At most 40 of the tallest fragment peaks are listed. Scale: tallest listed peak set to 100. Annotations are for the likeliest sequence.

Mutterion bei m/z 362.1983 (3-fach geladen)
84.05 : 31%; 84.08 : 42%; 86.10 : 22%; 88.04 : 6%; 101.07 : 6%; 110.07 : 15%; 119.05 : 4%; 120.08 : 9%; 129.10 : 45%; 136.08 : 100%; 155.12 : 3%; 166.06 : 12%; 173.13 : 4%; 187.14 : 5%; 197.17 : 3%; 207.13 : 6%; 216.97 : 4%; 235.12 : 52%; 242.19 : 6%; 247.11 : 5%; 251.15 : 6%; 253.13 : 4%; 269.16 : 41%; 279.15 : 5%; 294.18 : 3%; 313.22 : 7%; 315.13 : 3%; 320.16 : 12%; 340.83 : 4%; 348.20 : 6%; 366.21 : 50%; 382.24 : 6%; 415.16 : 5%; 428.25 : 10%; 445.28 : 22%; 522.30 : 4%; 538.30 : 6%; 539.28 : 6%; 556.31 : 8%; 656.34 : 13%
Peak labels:
- immonium Q-NH3, 84.05
- immonium K-NH3, 84.08
- immonium L/I, 86.10
- immonium D, 88.04
- immonium Q, 101.07
- immonium H, 110.07
- immonium Y, 136.08
- PH-CO internal, 207.13
- PH internal, 235.12
- b2, 242.19
- y2-H2O, 251.15
- y2, 269.16
- b3, 313.22
- ADQ internal, 315.13
- y3-H2O, 348.20
- y3, 366.21
- b4, 428.25
- b5-H2O, 538.30
- b5-NH3, 539.28
- b5, 556.31
Hits:
- KLADQYPHL, 99%
Molecular formula: C50H77N13O14
Calculated monoisotopic mass: 1083.5713 Da
Explained intensity: 71%
Bonds covered: 6 of 8
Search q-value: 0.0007
Observed mass: 1083.573 Da

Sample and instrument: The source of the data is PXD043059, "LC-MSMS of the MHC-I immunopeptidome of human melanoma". Derived from Homo sapiens. The sample: extract: MHC class I immunoprecipitated peptides. These peptides were analyzed without prior protease digestion. Spectra from orbitrap.